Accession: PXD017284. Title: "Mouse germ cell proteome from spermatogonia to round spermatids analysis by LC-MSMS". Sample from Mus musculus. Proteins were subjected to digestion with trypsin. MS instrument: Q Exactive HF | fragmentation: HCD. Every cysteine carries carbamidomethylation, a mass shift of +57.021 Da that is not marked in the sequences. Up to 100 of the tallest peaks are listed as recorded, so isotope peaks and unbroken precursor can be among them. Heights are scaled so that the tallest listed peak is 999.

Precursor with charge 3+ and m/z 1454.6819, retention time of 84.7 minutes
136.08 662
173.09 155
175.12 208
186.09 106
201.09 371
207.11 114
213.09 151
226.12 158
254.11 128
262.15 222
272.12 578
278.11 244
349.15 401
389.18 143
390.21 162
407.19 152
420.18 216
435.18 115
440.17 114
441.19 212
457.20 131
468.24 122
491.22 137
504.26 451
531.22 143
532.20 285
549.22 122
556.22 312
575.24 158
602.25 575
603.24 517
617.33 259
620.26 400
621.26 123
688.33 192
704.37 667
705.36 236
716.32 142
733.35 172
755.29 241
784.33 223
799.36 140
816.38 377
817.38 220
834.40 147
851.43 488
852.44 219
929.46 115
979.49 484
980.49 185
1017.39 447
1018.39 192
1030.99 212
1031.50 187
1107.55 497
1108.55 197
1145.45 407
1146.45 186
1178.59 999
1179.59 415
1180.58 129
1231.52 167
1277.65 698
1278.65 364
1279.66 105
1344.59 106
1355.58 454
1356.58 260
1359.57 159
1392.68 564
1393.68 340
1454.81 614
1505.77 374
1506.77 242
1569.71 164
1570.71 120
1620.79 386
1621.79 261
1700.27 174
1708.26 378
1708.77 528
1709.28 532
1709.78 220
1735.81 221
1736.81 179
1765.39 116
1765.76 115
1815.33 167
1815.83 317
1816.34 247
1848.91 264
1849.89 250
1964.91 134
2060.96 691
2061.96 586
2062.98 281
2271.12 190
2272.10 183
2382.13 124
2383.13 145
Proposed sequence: EAAYNAITLPEEFHDFDQPLPDLDDIDVAQQFSLNQSR, 99%
Molecular formula: C193H285N49O67
Calculated mass: 4361.0400 Da
Error: -3.7 ppm
Matched intensity: 72%
Bond coverage: 24 of 37
Species: Mus musculus
Annotated peaks:
y1 175.12
y2 262.15
y3 390.21
y5 617.33
y6 704.37
y7 851.43
y8 979.49
y9 1107.55
y10 1178.59
y11 1277.65
y12 1392.68
y13 1505.77
y14 1620.79
y15 1735.81
y16 1848.91
y18 2060.96
y18(2+) 1030.99
y20 2271.12
y31(2+) 1815.33
b2 201.09
b3 272.12
b4 435.18
b5 549.22
b6 620.26
b7 733.35
b8 834.40
y12-17(2+) 688.33
y21-17 2382.13
b3-18 254.11
b5-18 531.22
b5-17 532.20
b6-18 602.25
b6-17 603.24
b7-17 716.32
b8-18 816.38
b9-18 929.46
b14-17 1569.71
a2 173.09
a4 407.19
internal NA 186.09
internal PD 213.09
internal QP 226.12
internal YN 278.11
internal AYN 349.15
internal AAYN 420.18
internal QQFS 491.22
internal PDLDD 556.22
internal PEEFHD 755.29
immonium Y 136.08
y6 M+1 705.36
y7 M+1 852.44
y8 M+1 980.49
y18(2+) M+1 1031.50
y9 M+1 1108.55
y10 M+1 1179.59
y10 M+2 1180.58
y11 M+1 1278.65
y11 M+2 1279.66
y12 M+1 1393.68
y13 M+1 1506.77
b14-17 M+1 1570.71
y14 M+1 1621.79
y15 M+1 1736.81
y31(2+) M+1 1815.83
y31(2+) M+2 1816.34
y18 M+1 2061.96
y18 M+2 2062.98
y21-17 M+1 2383.13